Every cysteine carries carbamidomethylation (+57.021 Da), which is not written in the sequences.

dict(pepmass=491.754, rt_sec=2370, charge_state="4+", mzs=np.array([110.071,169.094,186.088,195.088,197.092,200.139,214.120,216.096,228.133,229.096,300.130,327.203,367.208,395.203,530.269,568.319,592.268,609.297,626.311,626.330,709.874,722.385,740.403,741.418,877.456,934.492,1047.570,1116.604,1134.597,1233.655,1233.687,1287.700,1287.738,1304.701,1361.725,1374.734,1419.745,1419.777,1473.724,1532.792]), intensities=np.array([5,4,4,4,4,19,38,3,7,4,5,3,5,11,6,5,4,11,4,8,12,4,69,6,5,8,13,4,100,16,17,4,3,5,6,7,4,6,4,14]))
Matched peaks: no ion series assigned
Match: no confident match
Precursor neutral mass: 1962.987 Da

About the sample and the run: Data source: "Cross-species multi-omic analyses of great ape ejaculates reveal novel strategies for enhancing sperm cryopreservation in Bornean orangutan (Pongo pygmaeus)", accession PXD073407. Organisms in this study: Pan troglodytes and Pongo pygmaeus. Conditions of this sample: material: sperm cells. The proteins underwent trypsin digestion. Analysis was carried out on Orbitrap Fusion.